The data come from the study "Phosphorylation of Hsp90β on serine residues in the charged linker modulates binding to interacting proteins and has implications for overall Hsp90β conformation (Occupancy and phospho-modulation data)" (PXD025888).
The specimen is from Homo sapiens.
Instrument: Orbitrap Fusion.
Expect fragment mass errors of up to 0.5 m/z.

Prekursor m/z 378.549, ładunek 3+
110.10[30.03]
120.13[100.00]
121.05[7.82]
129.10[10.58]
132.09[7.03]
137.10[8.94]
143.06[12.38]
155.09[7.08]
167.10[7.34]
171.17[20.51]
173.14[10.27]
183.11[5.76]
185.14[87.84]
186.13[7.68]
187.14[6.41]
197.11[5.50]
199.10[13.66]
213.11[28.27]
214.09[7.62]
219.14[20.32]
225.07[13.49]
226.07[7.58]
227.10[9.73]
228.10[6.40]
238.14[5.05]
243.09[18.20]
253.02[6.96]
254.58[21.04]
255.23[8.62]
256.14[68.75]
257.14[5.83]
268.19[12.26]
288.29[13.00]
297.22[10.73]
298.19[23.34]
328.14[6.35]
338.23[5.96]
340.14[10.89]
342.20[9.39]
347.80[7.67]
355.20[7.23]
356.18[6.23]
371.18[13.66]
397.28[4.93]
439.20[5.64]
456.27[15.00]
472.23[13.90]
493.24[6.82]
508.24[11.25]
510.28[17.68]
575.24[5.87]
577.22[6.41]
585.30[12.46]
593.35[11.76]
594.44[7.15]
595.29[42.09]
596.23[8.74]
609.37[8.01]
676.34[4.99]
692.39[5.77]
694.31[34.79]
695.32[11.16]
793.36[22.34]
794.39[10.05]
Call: GAVIVVSHDAR[Label:13C(6)15N(4)]
Match probability: 0.99
Alternatives: n/a
PTMs: a heavy SILAC label on R11; Matched intensity: 46%; Observed mass: 1132.625 Da
Fragment annotation: [(185.14, "y1"), (256.14, "y2"), (371.18, "y3"), (508.24, "y4"), (254.58, "y4 2+"), (595.29, "y5"), (298.19, "y5 2+"), (199.10, "y5 3+"), (694.31, "y6"), (347.80, "y6 2+"), (793.36, "y7"), (397.28, "y7 2+"), (129.10, "b2"), (167.10, "y1-H2O"), (238.14, "y2-H2O"), (577.22, "y5-H2O"), (676.34, "y6-H2O"), (110.10, "imm. H"), (596.23, "y5 isotope"), (695.32, "y6 isotope"), (794.39, "y7 isotope")]